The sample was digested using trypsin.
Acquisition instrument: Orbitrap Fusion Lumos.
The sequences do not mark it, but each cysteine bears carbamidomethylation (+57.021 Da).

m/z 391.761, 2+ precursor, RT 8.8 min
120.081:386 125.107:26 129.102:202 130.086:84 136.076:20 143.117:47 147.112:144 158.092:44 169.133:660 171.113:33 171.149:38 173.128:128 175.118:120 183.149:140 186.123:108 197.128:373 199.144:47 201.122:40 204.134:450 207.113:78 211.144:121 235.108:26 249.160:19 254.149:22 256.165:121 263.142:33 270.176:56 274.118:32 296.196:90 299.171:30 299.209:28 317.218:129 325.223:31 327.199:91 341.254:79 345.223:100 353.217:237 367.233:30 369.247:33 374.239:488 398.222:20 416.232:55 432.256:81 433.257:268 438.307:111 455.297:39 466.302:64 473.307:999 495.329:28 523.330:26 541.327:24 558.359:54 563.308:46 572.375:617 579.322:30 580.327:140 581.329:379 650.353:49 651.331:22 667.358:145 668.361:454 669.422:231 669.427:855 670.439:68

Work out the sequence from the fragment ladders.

For precursor m/z 391.761 and charge 2+: neutral mass 781.507 Da.

y ions in order from the C-terminus, measured from water plus a proton (19.018):
y1 147.112: +128.094 = K
y2 204.134: +57.022 = G
y3 317.218: +113.084 = L/I
y4 374.239: +57.021 = G
y5 473.307: +99.068 = V
y6 572.375: +99.068 = V
y7 669.427: +97.052 = P
The whole peptide (MH+) lies 113.09 above the last y ion, matching L/I

b ions in order from the N-terminus, measured from a proton (1.007):
b2 211.144: +210.137 = a gap that could be L/I + P
b? 466.302: +255.158 = a gap that could be R + V
Gap between the last b ion and the whole peptide (MH+, less water): 298.20 = residues not identified by this step

Calculated mass 781.506 Da; matched peptide LPVVGIGK. Caveat: nothing in these steps tells L from I.

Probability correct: 0.99
Labelled peaks:
473.307,y5
669.427,y7
169.133,internal-PV-CO
572.375,y6
374.239,y4
204.134,y2
197.128,internal-PV
353.217,internal-PVVG
129.102,y1-H2O
147.112,y1
183.149,a2
317.218,y3
256.165,internal-VVG
211.144,b2
438.307,a5
186.123,y2-H2O
296.196,internal-PVV
130.086,y1-NH3
466.302,b5
199.144,internal-VV
143.117,internal-GI-CO
171.149,internal-VV-CO
369.247,internal-VVGI
171.113,internal-GI
299.209,y3-H2O